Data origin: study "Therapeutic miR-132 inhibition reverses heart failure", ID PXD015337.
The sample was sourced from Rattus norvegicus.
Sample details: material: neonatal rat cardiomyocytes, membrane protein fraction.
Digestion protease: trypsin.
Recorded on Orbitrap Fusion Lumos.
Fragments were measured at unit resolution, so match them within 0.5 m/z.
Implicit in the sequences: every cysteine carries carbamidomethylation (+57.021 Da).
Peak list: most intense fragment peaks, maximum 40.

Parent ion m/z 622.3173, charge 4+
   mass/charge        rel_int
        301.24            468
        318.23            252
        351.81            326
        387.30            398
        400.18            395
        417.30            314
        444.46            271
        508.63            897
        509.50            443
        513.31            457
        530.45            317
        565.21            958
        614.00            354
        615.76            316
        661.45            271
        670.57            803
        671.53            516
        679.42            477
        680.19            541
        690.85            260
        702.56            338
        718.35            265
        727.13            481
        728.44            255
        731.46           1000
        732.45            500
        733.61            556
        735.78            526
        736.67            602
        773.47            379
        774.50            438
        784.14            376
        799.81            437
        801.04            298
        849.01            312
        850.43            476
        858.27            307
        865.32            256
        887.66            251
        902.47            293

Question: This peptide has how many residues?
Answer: Residues: 20.

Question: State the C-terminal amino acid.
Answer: R, arginine.

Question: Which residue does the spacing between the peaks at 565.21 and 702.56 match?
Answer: A difference of 137.35 is observed; it matches histidine (H), residue mass 137.06.

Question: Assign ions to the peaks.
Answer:
565.21  y4
702.56  y5 +H
902.47  y7 +EA
615.76  y10++ +TLI
679.42  y11++ +Q
417.30  b3 +RME
887.66  b7
444.46  b7++
680.19  b11++
736.67  b12++ +L
387.30  b6++ or y6++
690.85  y17+++ or b17+++
773.47  y6 or b6

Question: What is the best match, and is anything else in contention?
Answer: RMEKDLNELQTLIEAHFENR, confident, 99%

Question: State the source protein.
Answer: Troponin T, cardiac muscle (Tnnt2, P50753), residues 106 to 125.

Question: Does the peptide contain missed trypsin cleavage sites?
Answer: The sequence shows 2: after R1 and K4.

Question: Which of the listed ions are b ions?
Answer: b3, b7, b11 and b12.